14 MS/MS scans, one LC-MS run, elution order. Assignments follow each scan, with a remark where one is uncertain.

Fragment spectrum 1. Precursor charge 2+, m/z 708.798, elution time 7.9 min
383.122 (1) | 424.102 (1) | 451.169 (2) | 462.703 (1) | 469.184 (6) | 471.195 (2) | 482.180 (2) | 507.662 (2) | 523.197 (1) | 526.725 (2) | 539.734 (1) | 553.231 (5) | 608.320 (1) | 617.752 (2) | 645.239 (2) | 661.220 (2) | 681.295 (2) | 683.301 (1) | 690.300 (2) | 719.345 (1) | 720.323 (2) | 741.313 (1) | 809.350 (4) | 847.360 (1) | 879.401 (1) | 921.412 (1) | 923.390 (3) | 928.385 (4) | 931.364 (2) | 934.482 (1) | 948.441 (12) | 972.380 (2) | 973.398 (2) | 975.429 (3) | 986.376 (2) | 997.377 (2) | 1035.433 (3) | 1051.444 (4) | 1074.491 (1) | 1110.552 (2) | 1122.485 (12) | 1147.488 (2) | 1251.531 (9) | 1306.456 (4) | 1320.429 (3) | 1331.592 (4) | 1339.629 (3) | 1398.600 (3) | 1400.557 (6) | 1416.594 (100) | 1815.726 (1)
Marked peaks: 553.231 [b5], 617.752 [b11-NH3++], 681.295 [b6], 809.350 [b7], 847.360 [y7-NH3], 923.390 [b8], 1051.444 [b9], 1122.485 [b10], 1251.531 [b11], 1416.594 [p]
Assignment: SEHQAQQNQAEF, 90%
Explained intensity: 59%

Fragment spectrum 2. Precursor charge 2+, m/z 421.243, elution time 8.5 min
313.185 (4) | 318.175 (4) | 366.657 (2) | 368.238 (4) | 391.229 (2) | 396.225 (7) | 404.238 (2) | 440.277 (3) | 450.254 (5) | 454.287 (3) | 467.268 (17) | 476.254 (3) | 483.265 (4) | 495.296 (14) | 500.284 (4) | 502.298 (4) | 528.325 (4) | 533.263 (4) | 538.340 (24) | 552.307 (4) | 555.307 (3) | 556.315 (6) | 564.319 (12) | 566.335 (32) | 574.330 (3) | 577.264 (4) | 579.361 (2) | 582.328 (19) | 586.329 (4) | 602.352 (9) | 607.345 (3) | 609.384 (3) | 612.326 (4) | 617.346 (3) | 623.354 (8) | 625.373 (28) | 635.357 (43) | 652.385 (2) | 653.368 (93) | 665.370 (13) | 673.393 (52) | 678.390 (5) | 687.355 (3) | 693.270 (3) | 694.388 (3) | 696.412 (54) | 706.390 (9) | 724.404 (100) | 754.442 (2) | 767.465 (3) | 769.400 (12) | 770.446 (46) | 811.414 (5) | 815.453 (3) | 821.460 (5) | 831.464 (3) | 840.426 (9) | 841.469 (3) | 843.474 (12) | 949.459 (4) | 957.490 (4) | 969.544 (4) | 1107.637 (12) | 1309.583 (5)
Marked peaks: 396.225 [internal PARA], 467.268 [b5], 495.296 [internal PARAV], 538.340 [a6], 566.335 [b6], 582.328 [internal PARAVS], 602.352 [y6], 625.373 [a7], 635.357 [b7-H2O], 653.368 [b7], 673.393 [y7], 696.412 [a8], 706.390 [b8-H2O], 724.404 [b8], 770.446 [y8]
Assignment: APARAVSAV, 99%
Explained intensity: 70%

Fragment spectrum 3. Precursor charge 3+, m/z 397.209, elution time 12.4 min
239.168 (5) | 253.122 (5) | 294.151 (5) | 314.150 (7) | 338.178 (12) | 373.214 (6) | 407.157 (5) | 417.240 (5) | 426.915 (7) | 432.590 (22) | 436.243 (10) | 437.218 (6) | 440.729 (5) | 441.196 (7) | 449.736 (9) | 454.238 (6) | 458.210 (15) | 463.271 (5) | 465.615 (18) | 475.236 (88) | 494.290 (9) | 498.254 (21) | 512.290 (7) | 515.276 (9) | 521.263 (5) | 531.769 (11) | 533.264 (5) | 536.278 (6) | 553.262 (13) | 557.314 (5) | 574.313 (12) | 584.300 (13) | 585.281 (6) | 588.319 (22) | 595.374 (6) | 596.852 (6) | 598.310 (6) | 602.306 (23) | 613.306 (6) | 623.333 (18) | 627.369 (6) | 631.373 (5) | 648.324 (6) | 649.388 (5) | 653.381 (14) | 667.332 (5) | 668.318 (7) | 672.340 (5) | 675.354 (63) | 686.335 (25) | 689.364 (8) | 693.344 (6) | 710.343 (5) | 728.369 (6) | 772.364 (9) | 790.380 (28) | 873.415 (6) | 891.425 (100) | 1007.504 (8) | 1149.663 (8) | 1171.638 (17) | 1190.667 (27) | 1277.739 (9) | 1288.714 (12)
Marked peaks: 338.178 [y2], 458.210 [y3-NH3], 475.236 [y3], 498.254 [b5-NH3], 515.276 [b5], 574.313 [a6], 584.300 [b6-H2O], 585.281 [b6-NH3], 588.319 [y4], 602.306 [b6], 675.354 [y5], 772.364 [y6-H2O], 790.380 [y6], 873.415 [y7-H2O], 891.425 [y7]
Assignment: KGLTDSIHRY, 90%
Explained intensity: 50%

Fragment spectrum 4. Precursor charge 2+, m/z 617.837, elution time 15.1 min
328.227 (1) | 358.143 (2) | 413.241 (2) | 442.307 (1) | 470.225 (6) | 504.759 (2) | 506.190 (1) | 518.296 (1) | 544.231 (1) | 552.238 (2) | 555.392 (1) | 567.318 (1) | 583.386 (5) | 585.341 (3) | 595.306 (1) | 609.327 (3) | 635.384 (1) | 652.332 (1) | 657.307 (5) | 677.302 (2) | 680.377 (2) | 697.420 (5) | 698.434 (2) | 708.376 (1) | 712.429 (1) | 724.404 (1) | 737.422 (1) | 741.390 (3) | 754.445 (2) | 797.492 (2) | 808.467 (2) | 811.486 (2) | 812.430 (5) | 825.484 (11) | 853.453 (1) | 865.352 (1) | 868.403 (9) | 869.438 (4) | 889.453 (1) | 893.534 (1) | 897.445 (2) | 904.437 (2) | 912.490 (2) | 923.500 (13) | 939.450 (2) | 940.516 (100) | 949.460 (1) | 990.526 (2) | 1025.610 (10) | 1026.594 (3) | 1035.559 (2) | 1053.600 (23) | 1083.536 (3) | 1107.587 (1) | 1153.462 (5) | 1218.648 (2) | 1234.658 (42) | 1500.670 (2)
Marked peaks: 328.227 [b3], 413.241 [b9++], 518.296 [y10++], 555.392 [a6], 583.386 [b6], 609.327 [p-NH3++], 680.377 [b7-NH3], 697.420 [b7], 698.434 [b7 isotope], 737.422 [b8-NH3], 754.445 [b8], 797.492 [a9], 808.467 [b9-NH3], 825.484 [b9], 889.453 [y9-H2O], 923.500 [b10-NH3], 940.516 [b10], 1025.610 [a11], 1035.559 [y10], 1053.600 [b11], 1234.658 [p]
Assignment: KAKAALNGADIY, 95%
Explained intensity: 72%

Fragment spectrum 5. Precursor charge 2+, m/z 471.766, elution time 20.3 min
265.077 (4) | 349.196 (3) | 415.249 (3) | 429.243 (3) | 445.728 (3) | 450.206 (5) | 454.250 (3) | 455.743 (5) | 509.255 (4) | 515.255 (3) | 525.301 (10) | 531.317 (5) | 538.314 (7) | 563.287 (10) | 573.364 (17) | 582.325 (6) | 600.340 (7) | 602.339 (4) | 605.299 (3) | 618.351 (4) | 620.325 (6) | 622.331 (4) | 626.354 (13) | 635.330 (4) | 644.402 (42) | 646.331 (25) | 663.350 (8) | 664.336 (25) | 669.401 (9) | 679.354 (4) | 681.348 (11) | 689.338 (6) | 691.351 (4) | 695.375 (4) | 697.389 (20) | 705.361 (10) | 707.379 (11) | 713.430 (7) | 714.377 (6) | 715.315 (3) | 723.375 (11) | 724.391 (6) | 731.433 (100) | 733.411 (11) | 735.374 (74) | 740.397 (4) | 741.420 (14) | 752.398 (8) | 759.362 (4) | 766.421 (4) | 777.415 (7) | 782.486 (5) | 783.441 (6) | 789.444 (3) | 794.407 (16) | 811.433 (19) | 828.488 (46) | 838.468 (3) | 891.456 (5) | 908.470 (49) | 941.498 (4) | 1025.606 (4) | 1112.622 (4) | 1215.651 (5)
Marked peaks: 525.301 [internal PSARL], 573.364 [y5], 626.354 [internal PSARLT], 644.402 [y6], 723.375 [b7-NH3], 731.433 [y7], 740.397 [b7], 783.441 [a8], 794.407 [b8-NH3], 811.433 [b8], 828.488 [y8]
Assignment: NPSARLTAL, 95%
Explained intensity: 38%

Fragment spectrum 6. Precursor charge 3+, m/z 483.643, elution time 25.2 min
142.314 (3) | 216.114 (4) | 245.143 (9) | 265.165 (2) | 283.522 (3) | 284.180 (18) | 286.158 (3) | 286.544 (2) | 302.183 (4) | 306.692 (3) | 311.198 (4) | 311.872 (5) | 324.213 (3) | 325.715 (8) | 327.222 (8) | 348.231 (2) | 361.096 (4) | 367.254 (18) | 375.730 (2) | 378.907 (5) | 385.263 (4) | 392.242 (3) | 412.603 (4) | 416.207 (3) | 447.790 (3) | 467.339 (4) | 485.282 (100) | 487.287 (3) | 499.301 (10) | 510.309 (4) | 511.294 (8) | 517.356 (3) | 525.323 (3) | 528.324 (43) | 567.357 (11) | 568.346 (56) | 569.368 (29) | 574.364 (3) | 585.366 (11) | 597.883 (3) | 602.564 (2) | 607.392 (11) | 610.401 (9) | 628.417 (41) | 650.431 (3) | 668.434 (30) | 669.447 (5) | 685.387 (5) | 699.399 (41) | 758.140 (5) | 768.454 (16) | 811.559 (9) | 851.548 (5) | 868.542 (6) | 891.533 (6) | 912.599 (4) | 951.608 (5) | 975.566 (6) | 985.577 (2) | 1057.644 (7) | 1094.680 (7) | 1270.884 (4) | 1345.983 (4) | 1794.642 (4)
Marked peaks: nothing assigned
Assignment: unidentified

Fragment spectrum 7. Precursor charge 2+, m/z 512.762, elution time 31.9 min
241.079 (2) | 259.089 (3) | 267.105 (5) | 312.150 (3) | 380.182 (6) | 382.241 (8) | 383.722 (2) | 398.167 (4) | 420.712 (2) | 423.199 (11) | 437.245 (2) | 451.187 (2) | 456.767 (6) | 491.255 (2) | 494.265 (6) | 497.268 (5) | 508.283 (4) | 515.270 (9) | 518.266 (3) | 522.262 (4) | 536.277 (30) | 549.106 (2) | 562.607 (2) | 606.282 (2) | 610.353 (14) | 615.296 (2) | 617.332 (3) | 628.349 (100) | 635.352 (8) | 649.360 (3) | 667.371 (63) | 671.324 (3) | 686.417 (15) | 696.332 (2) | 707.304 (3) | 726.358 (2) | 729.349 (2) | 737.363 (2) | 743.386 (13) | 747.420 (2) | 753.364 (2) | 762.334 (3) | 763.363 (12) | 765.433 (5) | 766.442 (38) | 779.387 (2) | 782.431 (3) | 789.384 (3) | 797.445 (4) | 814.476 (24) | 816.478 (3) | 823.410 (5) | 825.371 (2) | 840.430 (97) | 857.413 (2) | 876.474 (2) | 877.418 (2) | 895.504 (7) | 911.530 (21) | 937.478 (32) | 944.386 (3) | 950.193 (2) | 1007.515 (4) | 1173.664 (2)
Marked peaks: 241.079 [b2-H2O], 259.089 [b2], 382.241 [y3], 383.722 [y7++], 423.199 [internal GVEH], 610.353 [y5], 649.360 [y6-H2O], 667.371 [y6], 762.334 [b7-H2O], 766.442 [y7]
Assignment: EEVGVEHLL, 90%
Explained intensity: 23%

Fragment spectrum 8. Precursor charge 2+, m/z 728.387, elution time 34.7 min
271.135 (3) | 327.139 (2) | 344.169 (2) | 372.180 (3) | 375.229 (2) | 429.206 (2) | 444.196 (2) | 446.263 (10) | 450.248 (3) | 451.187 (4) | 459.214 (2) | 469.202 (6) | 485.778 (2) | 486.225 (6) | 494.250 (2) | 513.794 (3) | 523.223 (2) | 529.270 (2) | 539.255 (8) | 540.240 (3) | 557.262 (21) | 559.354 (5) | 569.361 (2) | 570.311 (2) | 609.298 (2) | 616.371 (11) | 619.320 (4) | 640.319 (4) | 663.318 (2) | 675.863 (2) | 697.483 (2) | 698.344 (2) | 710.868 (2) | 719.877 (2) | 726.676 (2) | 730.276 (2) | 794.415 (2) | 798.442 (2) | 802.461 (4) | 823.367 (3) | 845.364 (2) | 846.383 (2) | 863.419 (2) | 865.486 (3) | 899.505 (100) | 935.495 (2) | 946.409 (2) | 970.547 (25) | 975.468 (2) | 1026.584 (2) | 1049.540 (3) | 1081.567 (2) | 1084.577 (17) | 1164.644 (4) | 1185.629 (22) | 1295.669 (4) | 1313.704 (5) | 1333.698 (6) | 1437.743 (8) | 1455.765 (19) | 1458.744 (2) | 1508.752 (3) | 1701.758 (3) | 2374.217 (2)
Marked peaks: nothing assigned
Assignment: no confident match

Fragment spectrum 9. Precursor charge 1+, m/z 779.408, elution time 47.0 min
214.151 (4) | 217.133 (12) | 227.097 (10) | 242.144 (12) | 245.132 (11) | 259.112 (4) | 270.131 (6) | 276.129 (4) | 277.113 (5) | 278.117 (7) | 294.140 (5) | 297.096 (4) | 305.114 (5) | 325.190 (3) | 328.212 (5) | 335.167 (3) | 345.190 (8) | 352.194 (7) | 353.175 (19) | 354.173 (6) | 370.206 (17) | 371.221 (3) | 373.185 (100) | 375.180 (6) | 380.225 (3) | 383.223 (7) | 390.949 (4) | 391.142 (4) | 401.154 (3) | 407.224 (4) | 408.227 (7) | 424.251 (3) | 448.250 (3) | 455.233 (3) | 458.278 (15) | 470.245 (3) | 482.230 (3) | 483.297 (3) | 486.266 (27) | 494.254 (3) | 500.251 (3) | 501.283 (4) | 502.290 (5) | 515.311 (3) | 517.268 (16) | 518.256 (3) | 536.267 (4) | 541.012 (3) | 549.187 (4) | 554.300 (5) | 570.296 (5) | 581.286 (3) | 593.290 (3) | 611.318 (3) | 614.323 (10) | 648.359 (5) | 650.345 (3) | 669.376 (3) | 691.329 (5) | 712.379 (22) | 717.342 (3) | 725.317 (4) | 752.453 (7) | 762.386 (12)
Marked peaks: 242.144 [internal LGA], 276.129 [y3-H2O], 294.140 [y3], 345.190 [a3], 373.185 [b3], 407.224 [y4], 458.278 [a4], 486.266 [b4], 614.323 [b6], 648.359 [y6]
Assignment: MQLLGAF, 55% / MLAGLAGF, 35%

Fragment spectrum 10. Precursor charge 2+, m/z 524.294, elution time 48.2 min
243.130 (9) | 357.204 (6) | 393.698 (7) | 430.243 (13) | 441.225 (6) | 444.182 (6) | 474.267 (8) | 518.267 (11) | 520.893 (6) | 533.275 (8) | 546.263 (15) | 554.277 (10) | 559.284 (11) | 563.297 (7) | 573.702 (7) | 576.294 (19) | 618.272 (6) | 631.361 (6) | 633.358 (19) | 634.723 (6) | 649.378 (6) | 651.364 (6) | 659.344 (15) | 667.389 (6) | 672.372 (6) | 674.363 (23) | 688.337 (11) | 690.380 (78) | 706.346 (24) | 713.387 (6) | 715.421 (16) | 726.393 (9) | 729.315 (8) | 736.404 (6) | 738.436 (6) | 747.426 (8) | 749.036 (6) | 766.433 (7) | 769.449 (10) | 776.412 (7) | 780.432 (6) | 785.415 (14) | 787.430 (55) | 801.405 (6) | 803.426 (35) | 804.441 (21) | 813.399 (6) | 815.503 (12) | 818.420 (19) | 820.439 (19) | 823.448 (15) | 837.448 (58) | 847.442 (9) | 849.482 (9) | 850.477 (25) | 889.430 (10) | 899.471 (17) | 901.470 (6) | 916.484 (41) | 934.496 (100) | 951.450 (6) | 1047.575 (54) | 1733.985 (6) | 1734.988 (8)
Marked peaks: 243.130 [y2-H2O], 430.243 [internal GPFK], 546.263 [internal PFGPF], 631.361 [a6], 633.358 [y5], 659.344 [b6], 672.372 [y6-H2O], 674.363 [internal PFGPFK], 690.380 [y6], 769.449 [b7-H2O], 787.430 [b7], 820.439 [y7-NH3], 837.448 [y7], 899.471 [b8-NH3], 916.484 [b8], 934.496 [y8], 1047.575 [p]
Assignment: LPFGPFKEL, 99%
Explained intensity: 53%

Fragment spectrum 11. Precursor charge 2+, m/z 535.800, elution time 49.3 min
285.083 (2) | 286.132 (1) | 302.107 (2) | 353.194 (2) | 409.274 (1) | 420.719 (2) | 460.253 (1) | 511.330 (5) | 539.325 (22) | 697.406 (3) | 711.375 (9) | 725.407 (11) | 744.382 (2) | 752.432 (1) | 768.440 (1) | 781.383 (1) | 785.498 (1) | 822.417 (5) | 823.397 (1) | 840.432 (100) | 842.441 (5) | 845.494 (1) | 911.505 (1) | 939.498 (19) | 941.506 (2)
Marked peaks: nothing assigned
Assignment: unidentified

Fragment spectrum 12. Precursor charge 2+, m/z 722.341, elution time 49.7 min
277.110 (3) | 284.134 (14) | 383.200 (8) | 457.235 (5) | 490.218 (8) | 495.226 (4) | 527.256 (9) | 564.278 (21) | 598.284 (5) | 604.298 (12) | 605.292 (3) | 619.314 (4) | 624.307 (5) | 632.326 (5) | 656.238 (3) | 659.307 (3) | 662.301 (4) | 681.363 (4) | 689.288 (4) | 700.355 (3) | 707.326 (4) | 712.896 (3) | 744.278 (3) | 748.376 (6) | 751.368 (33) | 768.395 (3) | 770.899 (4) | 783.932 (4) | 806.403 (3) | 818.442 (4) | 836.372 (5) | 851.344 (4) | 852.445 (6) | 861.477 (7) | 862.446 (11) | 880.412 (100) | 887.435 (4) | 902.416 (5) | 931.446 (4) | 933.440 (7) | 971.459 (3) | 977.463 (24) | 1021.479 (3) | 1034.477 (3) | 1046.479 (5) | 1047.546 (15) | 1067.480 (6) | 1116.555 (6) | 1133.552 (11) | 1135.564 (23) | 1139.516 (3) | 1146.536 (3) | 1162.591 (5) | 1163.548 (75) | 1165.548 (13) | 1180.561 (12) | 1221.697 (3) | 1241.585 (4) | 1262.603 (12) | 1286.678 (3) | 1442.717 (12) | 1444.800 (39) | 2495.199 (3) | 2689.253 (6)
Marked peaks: 277.110 [internal EF], 284.134 [internal PW], 383.200 [internal PWV], 457.235 [b4], 495.226 [internal AEFF], 564.278 [y4], 604.298 [b5], 605.292 [b5 isotope], 751.368 [b6], 880.412 [b7], 977.463 [b8], 1163.548 [b9], 1262.603 [b10]
Assignment: KQAEFFEPWVY, 98%
Explained intensity: 49%
Likely also present: VYISRELWDDF, charge 2, m/z 721.85; its peaks: 861.477 [b7], 1047.546 [b8], 1067.480 [y8], 1162.591 [b9], 1180.561 [y9]

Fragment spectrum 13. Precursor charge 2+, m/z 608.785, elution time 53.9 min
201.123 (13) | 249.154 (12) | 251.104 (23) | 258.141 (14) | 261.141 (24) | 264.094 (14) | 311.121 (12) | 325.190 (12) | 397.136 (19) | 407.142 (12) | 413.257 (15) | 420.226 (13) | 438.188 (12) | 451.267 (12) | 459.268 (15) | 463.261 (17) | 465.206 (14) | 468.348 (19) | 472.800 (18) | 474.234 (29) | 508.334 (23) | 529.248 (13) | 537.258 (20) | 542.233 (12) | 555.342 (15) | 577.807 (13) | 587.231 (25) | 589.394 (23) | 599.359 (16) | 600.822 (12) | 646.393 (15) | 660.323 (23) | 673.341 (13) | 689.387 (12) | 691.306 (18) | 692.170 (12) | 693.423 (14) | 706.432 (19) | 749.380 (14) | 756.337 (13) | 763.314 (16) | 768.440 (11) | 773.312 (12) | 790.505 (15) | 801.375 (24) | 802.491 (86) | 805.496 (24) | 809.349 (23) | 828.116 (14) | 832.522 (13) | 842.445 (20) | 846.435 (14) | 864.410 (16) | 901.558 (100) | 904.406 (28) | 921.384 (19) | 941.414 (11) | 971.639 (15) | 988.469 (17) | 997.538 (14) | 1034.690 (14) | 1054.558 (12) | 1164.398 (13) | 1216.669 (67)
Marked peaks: nothing assigned
Assignment: no confident match

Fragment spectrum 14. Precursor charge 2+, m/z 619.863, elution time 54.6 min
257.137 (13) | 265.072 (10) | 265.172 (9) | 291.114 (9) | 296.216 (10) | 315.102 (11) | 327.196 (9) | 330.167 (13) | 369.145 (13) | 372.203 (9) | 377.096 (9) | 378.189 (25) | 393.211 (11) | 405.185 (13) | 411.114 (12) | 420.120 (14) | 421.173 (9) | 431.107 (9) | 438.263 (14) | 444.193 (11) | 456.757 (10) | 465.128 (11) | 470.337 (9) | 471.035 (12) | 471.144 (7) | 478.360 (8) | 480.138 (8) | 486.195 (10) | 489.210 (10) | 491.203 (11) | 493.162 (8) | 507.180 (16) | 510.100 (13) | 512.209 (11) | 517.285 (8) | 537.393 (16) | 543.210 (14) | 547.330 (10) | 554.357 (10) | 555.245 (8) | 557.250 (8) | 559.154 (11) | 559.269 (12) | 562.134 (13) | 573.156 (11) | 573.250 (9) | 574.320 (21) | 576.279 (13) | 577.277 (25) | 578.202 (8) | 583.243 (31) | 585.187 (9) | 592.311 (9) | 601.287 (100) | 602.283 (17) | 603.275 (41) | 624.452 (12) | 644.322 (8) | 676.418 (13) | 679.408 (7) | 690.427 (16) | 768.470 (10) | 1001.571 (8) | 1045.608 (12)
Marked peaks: nothing assigned
Assignment: unidentified

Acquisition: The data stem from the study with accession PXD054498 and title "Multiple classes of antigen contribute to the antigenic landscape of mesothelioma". The sample was sourced from Homo sapiens. The study maps the HLA class I immunopeptidome of mesothelioma to find candidate vaccine antigens such as cancer-testis antigens, endogenous retrovirus peptides and modified peptides. This deposit holds four pleural effusion cell samples, one per patient with epithelioid mesothelioma, each analysed once; there is no control group. Sample details: material: pleural effusion cells; clinical group: epithelioid malignant pleural mesothelioma; extract: HLA class I peptides (W6/32 immunoprecipitation). A protease was not used on the sample before the peptides were measured. The instrument used was Bruker Daltonics timsTOF series.